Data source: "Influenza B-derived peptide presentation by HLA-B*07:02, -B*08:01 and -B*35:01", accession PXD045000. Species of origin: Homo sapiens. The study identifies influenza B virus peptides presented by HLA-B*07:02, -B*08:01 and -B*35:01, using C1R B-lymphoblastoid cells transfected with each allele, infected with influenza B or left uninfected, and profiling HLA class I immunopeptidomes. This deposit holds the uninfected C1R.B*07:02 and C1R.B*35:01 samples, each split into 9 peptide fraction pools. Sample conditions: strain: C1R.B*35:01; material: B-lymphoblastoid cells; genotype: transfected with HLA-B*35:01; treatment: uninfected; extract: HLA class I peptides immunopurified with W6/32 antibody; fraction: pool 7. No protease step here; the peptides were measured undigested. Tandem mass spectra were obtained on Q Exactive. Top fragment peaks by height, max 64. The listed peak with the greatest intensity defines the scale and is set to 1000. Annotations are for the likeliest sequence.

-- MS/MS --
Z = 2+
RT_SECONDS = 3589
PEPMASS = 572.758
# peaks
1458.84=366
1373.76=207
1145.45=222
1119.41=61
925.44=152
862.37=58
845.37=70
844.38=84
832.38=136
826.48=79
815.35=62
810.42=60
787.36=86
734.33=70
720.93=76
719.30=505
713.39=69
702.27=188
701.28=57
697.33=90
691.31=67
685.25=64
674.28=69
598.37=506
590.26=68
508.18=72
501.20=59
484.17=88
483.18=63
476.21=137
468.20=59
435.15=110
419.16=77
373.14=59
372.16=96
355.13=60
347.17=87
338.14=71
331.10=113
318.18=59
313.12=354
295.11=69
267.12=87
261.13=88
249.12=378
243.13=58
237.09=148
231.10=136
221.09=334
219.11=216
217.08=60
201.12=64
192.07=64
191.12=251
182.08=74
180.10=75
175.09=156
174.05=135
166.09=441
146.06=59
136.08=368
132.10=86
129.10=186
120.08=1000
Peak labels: {"y1": 166.09, "y2": 313.12, "b2": 219.11, "b3": 347.17, "b4": 476.21, "b5": 590.26, "b6": 719.30, "y2-CH4SO": 249.12, "y2-H2O": 295.11, "y6-CH4SO": 734.33, "b6-NH3": 702.27, "b7-NH3": 815.35, "a2": 191.12, "internal ENE-H2O": 355.13, "internal ENE": 373.14, "internal QENE": 501.20}
Best candidate: FAQENELM[Oxidation]F
Confidence: 99%
Modifications: oxidation on M8
Bonds covered: 7 of 8
Order not shown by the fragments: F1-A2